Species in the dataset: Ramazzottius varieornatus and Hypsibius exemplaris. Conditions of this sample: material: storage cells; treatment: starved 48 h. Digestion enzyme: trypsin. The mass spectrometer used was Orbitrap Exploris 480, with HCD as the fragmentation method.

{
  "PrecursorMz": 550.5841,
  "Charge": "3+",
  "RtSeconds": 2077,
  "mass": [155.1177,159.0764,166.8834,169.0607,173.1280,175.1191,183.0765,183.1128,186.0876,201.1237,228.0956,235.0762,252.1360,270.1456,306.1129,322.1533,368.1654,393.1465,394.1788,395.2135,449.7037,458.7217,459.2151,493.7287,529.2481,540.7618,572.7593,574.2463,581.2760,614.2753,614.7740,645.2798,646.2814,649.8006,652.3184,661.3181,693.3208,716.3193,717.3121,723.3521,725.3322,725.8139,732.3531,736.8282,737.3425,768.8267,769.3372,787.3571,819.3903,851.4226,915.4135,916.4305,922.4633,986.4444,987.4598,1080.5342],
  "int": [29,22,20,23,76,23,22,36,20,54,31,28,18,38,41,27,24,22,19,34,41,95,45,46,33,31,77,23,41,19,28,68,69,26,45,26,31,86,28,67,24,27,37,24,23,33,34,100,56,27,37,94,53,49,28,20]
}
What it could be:
1) LSSAM(+15.99)SAAQAAADHM(+15.99)R | very high
Monoisotopic mass: 1648.7297 Da
Backbone bonds with an ion: 14 of 15
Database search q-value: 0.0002
Peak labels: y1 +R at 175.12; y2 +M(+15.99) at 322.15; y3 +H at 459.22; y4 +D at 574.25; y5 +A at 645.28; y6 +A at 716.32; y7 +A at 787.36; y7++ at 394.18; y8 +Q at 915.41; y9 +A at 986.44; y9++ at 493.73; y10++ +A at 529.25; y11++ +S at 572.76; y12++ +M(+15.99) at 646.28; y15++ +SSA at 768.83; b2 +LS at 201.12; y3-CH4SO at 395.21; y6-CH4SO at 652.32; y7-CH4SO at 723.35; y7-H2O at 769.34; y8-NH3++ at 449.70; y11-CH4SO++ at 540.76; y15-CH4SO++ at 736.83; b2-H2O at 183.11; b3-H2O at 270.15; b8-H2O at 717.31; b10-H2O at 916.43; b11-H2O at 987.46; a2 at 173.13; internal SA at 159.08; internal M(+15.99)S at 235.08; internal SAM(+15.99) at 306.11; internal SSAM(+15.99) at 393.15